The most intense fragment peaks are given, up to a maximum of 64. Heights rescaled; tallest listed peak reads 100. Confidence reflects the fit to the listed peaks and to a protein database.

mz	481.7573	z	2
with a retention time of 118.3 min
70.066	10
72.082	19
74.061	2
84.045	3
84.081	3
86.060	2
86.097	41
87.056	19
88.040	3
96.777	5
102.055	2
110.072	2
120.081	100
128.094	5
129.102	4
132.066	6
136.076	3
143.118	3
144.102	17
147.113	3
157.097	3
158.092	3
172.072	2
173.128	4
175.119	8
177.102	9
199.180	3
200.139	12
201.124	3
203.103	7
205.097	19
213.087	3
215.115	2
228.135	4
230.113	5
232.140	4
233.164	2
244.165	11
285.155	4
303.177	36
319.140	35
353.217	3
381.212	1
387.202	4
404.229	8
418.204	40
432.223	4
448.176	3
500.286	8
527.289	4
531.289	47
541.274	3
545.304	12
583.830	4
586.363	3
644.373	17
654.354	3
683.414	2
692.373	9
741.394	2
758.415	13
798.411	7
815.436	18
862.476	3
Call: FGNLLDAGR
Chance of being right: 0.99
Other possibilities: none
Error: +2.0 ppm; Precursor neutral mass: 961.500 Da; Peptide ends: one end was not made by the enzyme; Residues whose order the peaks leave open: none
Annotation: 86.10 immonium L/I, 87.06 immonium N, 88.04 immonium D, 120.08 immonium F, 158.09 y1-NH3, 172.07 int(GN), 175.12 y1, 177.10 a2, 200.14 int(NL-CO), 205.10 b2, 215.12 y2-NH3, 228.14 int(NL), 232.14 y2, 285.16 int(GNL), 303.18 y3, 319.14 b3, 404.23 a4, 418.20 y4, 432.22 b4, 531.29 y5, 545.30 b5, 644.37 y6, 741.39 y7-NH3, 758.42 y7, 798.41 y8-NH3, 815.44 y8

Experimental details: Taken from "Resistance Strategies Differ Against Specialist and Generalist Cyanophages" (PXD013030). Digestion was done with trypsin. Peptides were fragmented with HCD and the spectra were recorded on Q Exactive.